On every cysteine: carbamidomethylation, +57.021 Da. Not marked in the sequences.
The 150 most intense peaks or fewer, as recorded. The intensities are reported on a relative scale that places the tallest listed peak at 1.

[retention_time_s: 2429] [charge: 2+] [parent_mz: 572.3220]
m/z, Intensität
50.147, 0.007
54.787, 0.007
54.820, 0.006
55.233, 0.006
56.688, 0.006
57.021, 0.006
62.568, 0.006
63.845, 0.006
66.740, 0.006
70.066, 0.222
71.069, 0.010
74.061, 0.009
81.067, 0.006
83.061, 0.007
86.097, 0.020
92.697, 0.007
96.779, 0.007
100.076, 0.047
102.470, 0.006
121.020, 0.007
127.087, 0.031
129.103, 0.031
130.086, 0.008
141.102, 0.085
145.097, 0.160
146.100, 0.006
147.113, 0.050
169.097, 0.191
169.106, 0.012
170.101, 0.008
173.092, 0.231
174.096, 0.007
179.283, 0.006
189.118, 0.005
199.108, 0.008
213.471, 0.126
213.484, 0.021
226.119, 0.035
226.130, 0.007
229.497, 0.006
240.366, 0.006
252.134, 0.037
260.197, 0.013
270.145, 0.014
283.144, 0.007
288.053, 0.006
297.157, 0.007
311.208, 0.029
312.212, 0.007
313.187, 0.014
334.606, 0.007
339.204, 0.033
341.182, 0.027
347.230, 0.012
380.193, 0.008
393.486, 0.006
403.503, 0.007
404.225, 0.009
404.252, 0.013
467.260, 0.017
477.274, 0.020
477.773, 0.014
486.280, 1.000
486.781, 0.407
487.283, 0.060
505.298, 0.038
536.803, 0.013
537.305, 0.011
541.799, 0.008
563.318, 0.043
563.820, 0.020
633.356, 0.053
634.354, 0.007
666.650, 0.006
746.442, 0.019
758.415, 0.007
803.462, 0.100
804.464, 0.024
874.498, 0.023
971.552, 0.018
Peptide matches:
* ATPAGLQTGSIK 0.99
Modifications: none | Formula: C49H86N14O17 | Calculated mass: 1142.6295 Da | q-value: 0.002 | Source protein: ATP synthase subunit beta (CNAG_05918, J9VPP7) | Protein positions: 64-75 | Neutral mass: 1142.629 Da | Peptide ends: one end was not made by the enzyme | Order not fixed by the main ion series: none
Assignments: 486.280 y10(2+), 486.781 y10(2+) M+1, 173.092 b2, 70.066 imm. P, 169.097 int PA, 145.097 a2, 803.462 y8, 141.102 int PA-CO, 487.283 y10(2+) M+2, 633.356 y6, 147.113 y1, 563.318 parent-H2O(2+), 505.298 y5, 252.134 b3-H2O, 226.119 int PAG, 339.204 int PAGL, 129.103 y1-H2O, 341.182 b4, 804.464 y8 M+1, 874.498 y9, 86.097 imm. L/I, 563.820 parent-H2O(2+) M+1, 477.274 y10-H2O(2+), 746.442 y7, 971.552 y10, 467.260 int PAGLQ, 477.773 y10-H2O(2+) M+1, 313.187 a4, 270.145 b3, 536.803 y11(2+), 404.252 y4, 260.197 y2, 347.230 y3, 537.305 y11(2+) M+1, 71.069 imm. P M+1, 74.061 imm. T, 130.086 y1-NH3, 380.193 b5-H2O, 170.101 int PA M+1, 199.108 int TP, 174.096 b2 M+1, 634.354 y6 M+1, 146.100 a2 M+1

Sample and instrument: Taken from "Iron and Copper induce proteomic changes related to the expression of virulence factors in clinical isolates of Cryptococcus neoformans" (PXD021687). The biological source of the sample is Cryptococcus neoformans VNI. Recorded for this sample: strain: clinical isolate 2807 (VNI); material: cytoplasmic protein extract of yeast cells; medium: minimal medium. Cleaved with trypsin. Source instrument: Q Exactive HF.